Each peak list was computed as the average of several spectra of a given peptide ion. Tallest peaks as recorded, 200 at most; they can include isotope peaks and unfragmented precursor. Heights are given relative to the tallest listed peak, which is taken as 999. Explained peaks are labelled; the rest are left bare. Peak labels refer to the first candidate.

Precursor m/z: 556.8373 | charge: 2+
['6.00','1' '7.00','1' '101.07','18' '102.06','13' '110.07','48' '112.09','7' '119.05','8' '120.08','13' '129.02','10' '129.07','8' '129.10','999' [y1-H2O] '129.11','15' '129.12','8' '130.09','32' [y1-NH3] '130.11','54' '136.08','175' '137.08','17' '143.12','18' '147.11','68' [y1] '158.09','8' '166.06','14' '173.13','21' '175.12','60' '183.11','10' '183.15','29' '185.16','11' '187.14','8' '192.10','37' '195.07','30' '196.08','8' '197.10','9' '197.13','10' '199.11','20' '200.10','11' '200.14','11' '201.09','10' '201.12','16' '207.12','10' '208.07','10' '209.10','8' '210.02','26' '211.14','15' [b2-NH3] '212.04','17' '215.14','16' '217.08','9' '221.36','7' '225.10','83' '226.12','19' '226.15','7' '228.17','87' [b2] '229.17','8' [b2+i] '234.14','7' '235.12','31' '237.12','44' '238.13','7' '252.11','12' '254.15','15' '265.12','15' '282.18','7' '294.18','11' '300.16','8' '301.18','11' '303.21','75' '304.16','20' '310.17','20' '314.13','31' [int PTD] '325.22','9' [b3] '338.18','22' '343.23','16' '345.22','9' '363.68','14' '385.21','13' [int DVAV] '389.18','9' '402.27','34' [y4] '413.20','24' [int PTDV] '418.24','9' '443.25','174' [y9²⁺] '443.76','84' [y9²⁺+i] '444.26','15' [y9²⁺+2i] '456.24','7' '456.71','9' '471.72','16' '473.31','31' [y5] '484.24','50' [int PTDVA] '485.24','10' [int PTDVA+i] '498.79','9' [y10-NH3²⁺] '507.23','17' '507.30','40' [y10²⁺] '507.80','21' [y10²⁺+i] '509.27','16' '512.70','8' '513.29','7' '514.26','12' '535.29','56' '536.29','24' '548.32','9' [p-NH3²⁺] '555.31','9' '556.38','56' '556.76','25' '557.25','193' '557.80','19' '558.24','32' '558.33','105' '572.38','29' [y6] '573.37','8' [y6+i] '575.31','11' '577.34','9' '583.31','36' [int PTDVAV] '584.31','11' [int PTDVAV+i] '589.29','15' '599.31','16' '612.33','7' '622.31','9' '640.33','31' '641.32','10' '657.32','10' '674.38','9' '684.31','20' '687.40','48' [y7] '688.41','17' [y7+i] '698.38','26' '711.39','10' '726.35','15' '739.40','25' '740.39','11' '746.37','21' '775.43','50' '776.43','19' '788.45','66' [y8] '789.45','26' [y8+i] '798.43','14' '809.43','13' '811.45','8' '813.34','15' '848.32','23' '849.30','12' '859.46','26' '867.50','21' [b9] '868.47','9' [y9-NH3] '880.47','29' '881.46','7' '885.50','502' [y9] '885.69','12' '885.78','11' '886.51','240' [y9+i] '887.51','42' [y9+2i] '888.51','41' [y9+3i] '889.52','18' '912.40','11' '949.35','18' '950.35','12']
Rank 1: VKPTDVAVGVK (prob. 99%)
Molecular formula: C50H89N13O15 | Explained intensity: 54% | Backbone bonds with an ion: 9 of 10 | Protein match: Protein FixC (fixC, P68644) | Protein positions: 176-186 | Stretches of unproven order: V8-G9

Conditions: The sample was taken from Escherichia coli. Fragmentation method: HCD.